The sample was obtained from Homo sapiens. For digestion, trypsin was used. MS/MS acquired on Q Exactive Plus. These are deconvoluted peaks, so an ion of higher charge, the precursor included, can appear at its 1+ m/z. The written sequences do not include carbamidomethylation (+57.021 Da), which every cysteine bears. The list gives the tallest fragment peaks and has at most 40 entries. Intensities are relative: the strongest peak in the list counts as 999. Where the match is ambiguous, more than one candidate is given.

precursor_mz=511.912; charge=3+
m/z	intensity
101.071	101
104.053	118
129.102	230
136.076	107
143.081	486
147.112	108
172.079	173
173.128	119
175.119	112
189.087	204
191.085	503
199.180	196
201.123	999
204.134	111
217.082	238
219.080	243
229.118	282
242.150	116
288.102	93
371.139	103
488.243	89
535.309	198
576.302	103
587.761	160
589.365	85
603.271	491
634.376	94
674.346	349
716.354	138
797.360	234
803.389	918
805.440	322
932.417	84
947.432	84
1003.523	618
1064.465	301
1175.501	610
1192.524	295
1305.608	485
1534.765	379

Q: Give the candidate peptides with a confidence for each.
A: {"DLIQDQNMDEKGK": "99%"}

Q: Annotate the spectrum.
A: {"101.07": "immonium Q", "104.05": "immonium M", "129.10": "y1-18", "147.11": "y1", "201.12": "a2", "204.13": "y2", "229.12": "b2", "576.30": "y5", "587.76": "y10-18^2+", "932.42": "y8-17", "1064.47": "y9", "1175.50": "y10-17", "1192.52": "y10", "1305.61": "y11"}

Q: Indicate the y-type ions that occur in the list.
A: y1, y2, y5, y9, y10 and y11.

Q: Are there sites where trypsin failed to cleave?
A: Uncut after K11; total 1.

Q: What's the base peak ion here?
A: Ion: a2. m/z: 201.123. Corresponds to the first 2 residues (DL), charge 1+, minus CO.